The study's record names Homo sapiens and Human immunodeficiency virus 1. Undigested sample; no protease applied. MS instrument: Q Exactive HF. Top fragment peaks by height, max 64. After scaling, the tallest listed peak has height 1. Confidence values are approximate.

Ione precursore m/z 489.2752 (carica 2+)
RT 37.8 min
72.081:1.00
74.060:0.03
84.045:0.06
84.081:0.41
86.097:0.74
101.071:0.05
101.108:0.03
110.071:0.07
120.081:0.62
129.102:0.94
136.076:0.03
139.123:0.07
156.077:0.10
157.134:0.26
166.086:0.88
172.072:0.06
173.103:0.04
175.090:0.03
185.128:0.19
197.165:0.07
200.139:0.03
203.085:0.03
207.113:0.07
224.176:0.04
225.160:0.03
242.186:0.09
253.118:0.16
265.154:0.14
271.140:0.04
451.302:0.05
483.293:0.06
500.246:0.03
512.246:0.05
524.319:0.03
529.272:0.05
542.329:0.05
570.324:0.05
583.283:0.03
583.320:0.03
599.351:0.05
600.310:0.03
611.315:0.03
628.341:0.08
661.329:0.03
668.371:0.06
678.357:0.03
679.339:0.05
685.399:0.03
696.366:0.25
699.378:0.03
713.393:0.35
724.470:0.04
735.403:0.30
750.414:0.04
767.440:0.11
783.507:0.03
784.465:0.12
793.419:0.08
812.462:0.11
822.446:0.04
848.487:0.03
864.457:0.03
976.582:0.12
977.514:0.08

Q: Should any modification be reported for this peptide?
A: None to report.

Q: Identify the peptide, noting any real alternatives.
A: LAKTQGNVF (0.99)

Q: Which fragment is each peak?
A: 72.081 = Imm-V, 74.060 = Imm-T, 84.045 = Imm-Q-NH3, 84.081 = Imm-K-NH3, 86.097 = Imm-L/I, 101.071 = Imm-Q, 101.108 = Imm-K, 120.081 = Imm-F, 157.134 = a2, 166.086 = y1, 172.072 = int GN, 185.128 = b2, 200.139 = int AK, 265.154 = y2, 271.140 = int GNV, 524.319 = b5-H2O, 542.329 = b5, 599.351 = b6, 685.399 = a7, 696.366 = b7-NH3, 713.393 = b7, 784.465 = a8, 793.419 = y7, 812.462 = b8, 864.457 = y8

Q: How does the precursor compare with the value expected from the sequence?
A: A theoretical m/z of 489.2744 puts the error at +1.7 ppm.

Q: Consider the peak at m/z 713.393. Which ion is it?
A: The ion observed at m/z 713.393 is b7. It represents the first 7 residues (LAKTQGN), charge 1+.